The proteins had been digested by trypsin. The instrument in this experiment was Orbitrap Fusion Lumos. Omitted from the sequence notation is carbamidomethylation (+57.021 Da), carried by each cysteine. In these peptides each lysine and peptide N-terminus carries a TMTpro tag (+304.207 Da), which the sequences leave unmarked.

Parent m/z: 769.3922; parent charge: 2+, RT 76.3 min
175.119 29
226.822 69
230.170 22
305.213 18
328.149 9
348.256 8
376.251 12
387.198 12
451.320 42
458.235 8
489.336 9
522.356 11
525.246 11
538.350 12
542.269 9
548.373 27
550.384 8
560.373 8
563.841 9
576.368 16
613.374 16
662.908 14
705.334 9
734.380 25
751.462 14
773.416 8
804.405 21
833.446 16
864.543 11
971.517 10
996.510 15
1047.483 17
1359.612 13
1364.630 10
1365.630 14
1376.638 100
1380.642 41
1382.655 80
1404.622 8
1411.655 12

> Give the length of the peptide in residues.
9 residues.

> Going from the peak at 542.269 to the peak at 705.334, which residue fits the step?
Measured gap 163.065 versus residue mass 163.063: a match to tyrosine (Y).

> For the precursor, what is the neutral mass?
1536.770 Da, found by subtracting 1.00728 from the m/z and multiplying the difference by 2.

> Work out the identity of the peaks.
y1 +R (175.119), y4 +YGF (542.269), y5 +Y (705.334), y6 +V (804.405), y8 +NE (1047.483), b3 +WNE (734.380), b4 +V (833.446), b5 +Y (996.510), y4-NH3 (525.246), intact tag (305.213)

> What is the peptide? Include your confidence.
WNEVYYGFR (prob. 0.99)

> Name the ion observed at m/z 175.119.
Ion y1 is the peak at m/z 175.119: the last residue (R), charge 1+.

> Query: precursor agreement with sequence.
With a calculated m/z of 769.3916, the error comes to +0.8 ppm.

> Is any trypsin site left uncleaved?
No missed sites.